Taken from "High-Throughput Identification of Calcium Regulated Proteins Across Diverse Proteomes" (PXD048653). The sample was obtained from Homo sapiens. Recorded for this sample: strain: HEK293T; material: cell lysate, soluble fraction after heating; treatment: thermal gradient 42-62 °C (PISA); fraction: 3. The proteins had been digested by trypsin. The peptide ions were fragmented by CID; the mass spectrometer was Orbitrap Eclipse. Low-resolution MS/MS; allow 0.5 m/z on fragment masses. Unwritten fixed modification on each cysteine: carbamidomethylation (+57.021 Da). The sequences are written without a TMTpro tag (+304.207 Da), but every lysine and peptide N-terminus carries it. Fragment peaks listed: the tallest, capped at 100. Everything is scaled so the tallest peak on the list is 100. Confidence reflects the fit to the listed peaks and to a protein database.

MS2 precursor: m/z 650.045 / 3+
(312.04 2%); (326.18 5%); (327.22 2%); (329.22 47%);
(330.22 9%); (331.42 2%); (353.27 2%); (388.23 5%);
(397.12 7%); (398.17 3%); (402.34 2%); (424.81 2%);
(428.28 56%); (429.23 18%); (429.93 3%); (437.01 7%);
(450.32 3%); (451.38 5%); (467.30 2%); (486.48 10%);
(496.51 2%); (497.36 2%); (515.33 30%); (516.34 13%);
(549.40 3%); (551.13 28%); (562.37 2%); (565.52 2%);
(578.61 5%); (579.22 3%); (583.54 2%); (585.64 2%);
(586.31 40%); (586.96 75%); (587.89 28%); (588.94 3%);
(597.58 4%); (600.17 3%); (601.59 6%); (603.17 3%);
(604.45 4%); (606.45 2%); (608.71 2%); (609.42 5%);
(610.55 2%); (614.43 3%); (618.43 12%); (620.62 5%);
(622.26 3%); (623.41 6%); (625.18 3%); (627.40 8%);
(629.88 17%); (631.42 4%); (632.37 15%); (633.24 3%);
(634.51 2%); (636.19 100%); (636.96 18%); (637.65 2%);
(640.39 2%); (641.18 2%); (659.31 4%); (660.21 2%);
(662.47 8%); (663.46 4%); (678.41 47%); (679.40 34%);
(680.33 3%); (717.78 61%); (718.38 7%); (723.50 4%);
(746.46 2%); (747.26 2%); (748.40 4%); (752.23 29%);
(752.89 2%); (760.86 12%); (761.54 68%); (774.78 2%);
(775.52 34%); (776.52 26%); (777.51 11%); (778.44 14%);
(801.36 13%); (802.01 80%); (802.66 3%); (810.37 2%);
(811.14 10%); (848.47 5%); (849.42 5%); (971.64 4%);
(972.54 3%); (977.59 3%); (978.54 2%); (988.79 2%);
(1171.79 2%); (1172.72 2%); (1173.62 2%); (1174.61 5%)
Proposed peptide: PFLLPVEAVYSVPGR (prob. 0.99)
PTMs: only the fixed ones
Calculated mass: 1947.1154 Da
Explained intensity: 47%
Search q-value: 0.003
Observed mass: 1947.113 Da
Order taken from the database: P5-V6, P13-R15
Peaks accounted for:
329.22	y3+
402.34	b1+
428.28	y4+
429.23	y4+ isotope
486.48	b6++
515.33	y5+
516.34	y5+ isotope
549.40	b2+
551.13	b7++
586.31	b8++
634.51	a3+
636.19	b9++
662.47	b3+
663.46	b3+ isotope
678.41	y6+
717.78	b10++
752.23	b11-H2O++
760.86	b11++
775.52	b4+
848.47	y8+
971.64	b6+
972.54	b6+ isotope
977.59	y9+
978.54	y9+ isotope